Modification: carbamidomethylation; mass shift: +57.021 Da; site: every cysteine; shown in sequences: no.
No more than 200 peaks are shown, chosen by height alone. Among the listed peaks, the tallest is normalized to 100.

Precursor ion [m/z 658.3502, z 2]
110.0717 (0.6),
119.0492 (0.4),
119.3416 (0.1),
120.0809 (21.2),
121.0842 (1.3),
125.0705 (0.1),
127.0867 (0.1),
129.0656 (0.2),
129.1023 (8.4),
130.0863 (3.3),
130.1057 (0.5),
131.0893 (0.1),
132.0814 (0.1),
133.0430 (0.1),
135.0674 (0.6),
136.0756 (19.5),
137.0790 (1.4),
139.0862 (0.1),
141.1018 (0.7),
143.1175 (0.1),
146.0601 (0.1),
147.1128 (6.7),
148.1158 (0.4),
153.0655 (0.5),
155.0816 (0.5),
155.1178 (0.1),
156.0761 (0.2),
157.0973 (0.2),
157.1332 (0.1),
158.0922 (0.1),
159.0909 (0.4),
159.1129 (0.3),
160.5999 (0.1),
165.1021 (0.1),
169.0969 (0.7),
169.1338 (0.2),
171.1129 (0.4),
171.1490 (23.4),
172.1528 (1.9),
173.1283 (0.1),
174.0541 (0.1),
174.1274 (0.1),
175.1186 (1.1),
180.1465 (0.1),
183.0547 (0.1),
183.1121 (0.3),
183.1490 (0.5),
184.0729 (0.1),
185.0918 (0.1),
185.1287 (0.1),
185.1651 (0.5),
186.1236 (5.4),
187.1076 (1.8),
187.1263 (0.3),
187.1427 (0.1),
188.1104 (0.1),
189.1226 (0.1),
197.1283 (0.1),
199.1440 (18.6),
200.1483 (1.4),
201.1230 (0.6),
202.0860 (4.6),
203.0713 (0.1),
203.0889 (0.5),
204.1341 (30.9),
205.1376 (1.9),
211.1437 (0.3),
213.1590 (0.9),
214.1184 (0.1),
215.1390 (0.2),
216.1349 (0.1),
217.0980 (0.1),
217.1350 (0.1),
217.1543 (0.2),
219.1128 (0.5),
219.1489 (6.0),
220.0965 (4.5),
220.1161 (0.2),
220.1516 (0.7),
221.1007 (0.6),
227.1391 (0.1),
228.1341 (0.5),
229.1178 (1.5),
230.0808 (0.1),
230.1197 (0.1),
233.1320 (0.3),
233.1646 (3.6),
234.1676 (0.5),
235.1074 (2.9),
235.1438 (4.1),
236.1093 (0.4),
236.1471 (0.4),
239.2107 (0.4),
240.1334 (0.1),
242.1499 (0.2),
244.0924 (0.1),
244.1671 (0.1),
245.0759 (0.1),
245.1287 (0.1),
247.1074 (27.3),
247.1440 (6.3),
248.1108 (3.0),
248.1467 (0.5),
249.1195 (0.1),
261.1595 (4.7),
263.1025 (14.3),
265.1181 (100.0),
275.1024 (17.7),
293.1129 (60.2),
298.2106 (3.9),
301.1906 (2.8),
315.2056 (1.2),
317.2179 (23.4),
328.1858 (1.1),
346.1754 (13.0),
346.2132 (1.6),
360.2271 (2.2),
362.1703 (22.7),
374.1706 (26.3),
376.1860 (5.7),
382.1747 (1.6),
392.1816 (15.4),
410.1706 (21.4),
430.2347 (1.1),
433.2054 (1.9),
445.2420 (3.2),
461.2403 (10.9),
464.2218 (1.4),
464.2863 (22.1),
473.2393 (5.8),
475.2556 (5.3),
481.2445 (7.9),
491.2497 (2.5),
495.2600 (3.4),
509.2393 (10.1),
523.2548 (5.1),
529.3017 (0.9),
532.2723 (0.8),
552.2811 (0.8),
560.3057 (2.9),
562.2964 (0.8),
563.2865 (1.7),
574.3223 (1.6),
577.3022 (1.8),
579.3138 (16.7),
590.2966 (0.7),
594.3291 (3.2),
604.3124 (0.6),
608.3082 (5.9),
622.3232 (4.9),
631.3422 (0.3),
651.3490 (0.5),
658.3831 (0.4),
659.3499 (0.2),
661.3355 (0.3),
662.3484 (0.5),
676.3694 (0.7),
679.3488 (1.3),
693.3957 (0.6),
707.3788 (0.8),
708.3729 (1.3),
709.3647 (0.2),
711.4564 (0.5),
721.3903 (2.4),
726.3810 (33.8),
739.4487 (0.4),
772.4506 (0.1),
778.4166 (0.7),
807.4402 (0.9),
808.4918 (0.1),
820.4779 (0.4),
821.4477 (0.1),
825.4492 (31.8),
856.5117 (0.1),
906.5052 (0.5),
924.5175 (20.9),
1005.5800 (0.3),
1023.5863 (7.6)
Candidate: EYVVVFDFLGK (99%)
Calculated monoisotopic mass: 1314.6860 Da
Precursor error: -0.1 ppm
Bond coverage: 9 of 10
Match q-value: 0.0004
Precursor neutral mass: 1314.686 Da
Peak assignments:
147.1128 → y_1
204.1341 → y_2
317.2179 → y_3
464.2863 → y_4
579.3138 → y_5
726.3810 → y_6
825.4492 → y_7
924.5175 → y_8
1023.5863 → y_9
293.1129 → b_2
392.1816 → b_3
491.2497 → b_4
129.1023 → y_1-H2O
130.0863 → y_1-NH3
186.1236 → y_2-H2O
187.1076 → y_2-NH3
708.3729 → y_6-H2O
807.4402 → y_7-H2O
906.5052 → y_8-H2O
1005.5800 → y_9-H2O
275.1024 → b_2-H2O
374.1706 → b_3-H2O
473.2393 → b_4-H2O
265.1181 → a_2
143.1175 → int(LG-CO)
171.1129 → int(LG)
171.1490 → int(VV-CO)
199.1440 → int(VV)
219.1489 → int(VF-CO)
233.1646 → int(FL-CO)
235.1074 → int(FD-CO)
247.1440 → int(VF)
261.1595 → int(FL)
263.1025 → int(FD)
298.2106 → int(VVV)
346.2132 → int(VVF)
362.1703 → int(VFD)
376.1860 → int(DFL)
410.1706 → int(FDF)
433.2054 → int(DFLG)
461.2403 → int(VVFD)
509.2393 → int(VFDF)
523.2548 → int(FDFL)
120.0809 → immonium F
136.0756 → immonium Y
121.0842 → immonium F iso1
130.1057 → y_1-H2O iso1
131.0893 → y_1-NH3 iso1
137.0790 → immonium Y iso1
148.1158 → y_1 iso1
172.1528 → int(VV-CO) iso1
187.1263 → y_2-H2O iso1
188.1104 → y_2-NH3 iso1
200.1483 → int(VV) iso1
205.1376 → y_2 iso1
220.1516 → int(VF-CO) iso1
234.1676 → int(FL-CO) iso1
236.1093 → int(FD-CO) iso1
248.1467 → int(VF) iso1

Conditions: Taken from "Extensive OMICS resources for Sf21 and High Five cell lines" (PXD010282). The study's record names Spodoptera frugiperda and Trichoplusia ni. Sample details: strain: Sf21; material: cells; extract: tryptic peptides, high pH reversed-phase prefractionated; method: MaxQuant Andromeda peak list, HCD FTMS. The protease used was trypsin. Fragments with a clear isotope pattern were recalculated as singly charged ions.